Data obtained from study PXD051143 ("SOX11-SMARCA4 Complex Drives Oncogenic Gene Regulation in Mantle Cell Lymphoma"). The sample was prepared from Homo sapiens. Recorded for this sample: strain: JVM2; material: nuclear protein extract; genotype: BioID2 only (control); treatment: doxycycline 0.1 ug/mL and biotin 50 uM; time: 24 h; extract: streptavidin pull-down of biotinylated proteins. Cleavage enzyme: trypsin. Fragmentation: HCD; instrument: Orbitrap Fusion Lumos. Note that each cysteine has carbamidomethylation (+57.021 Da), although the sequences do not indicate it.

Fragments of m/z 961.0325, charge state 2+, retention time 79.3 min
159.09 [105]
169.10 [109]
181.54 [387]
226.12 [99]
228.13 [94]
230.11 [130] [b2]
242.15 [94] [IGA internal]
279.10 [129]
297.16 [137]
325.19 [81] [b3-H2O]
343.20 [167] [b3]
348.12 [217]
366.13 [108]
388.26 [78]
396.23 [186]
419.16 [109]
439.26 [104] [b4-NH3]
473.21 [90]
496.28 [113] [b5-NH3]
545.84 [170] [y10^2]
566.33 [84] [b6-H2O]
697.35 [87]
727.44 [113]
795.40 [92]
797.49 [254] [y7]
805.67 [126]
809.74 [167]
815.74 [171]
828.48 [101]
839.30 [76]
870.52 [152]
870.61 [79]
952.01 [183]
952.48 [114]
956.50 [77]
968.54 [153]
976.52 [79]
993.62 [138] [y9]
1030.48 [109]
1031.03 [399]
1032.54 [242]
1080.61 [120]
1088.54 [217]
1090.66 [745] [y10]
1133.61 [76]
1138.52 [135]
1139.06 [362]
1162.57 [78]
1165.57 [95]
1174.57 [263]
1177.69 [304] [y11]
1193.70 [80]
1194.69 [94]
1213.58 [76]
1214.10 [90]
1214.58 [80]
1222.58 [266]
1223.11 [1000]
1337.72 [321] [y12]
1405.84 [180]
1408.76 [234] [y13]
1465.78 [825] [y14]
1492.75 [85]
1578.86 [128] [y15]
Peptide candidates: {"QTLIGACSPPVPLLEGLR": "99%"}
Mods: only the fixed ones
Calculated monoisotopic mass: 1920.0503 Da
Mass error: +0.1 ppm
Explained intensity: 34%
Observed mass: 1920.050 Da